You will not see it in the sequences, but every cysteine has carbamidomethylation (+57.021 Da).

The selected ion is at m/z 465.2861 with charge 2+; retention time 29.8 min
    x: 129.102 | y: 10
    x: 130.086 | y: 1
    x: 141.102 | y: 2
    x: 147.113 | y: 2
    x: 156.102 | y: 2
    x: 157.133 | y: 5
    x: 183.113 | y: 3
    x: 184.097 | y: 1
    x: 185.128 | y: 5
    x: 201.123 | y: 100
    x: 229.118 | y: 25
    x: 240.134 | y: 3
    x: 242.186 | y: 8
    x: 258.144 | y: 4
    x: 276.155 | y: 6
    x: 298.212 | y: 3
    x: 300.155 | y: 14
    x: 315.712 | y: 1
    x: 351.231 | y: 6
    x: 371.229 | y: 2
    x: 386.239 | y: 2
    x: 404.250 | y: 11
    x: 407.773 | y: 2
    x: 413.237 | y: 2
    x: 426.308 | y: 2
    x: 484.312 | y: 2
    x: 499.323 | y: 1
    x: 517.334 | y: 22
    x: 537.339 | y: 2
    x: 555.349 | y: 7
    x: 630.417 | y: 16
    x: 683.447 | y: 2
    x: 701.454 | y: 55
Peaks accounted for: 147.113 y1 +K | 276.155 y2 +E | 404.250 y3 +K | 517.334 y4 +L | 630.417 y5 +I | 315.712 y5++ | 701.454 y6 +A | 351.231 y6++ | 407.773 y7++ +I | 229.118 b2 +DI | 300.155 b3 +A | 413.237 b4 +I | 129.102 y1-H2O | 130.086 y1-NH3 | 258.144 y2-H2O | 386.239 y3-H2O | 499.323 y4-H2O | 683.447 y6-H2O | 201.123 a2 | 157.133 internal-IA-CO | 185.128 internal-IA | 242.186 internal-LK | 298.212 internal-IAI | 371.229 internal-LKE | 426.308 internal-AILK | 484.312 internal-ILKE
Match: DIAILKEK
Confidence: almost certain, 99%
Formula: C42H76N10O13
Calculated mass: 928.5593 Da
Mass error: -1.8 ppm
Bond coverage: 7 of 7
Measured neutral mass: 928.558 Da

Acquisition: The peptide ions were fragmented by HCD. Source: synthetic peptides.